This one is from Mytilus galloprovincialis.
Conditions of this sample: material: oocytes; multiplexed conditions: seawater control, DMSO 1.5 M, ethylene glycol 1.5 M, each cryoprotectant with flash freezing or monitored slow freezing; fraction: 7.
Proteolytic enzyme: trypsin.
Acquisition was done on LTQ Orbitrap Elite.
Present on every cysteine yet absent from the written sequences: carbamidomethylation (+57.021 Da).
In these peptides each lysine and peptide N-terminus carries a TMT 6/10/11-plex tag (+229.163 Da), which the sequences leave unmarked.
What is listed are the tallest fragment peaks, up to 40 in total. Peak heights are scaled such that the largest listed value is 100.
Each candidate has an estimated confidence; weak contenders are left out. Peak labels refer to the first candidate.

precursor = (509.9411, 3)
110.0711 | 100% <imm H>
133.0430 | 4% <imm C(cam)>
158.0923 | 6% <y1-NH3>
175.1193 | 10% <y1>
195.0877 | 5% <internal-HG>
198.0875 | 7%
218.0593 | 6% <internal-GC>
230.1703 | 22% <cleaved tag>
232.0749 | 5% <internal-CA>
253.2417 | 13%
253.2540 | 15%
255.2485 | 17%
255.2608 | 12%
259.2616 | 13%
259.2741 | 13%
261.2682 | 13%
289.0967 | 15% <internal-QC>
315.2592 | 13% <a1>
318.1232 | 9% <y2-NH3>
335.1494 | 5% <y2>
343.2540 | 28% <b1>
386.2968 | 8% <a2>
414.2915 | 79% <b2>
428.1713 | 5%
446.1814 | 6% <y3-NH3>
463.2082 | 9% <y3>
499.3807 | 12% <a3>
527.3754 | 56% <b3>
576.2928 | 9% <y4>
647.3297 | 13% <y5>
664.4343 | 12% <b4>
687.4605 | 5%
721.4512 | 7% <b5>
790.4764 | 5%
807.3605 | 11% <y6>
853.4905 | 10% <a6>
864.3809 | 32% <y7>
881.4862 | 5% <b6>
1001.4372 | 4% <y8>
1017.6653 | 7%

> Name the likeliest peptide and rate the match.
{"IALHGCAIQCR": 0.99}

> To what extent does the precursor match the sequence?
The error is +0.1 ppm, given a calculated m/z of 509.9410.

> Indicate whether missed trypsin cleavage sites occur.
Zero missed sites.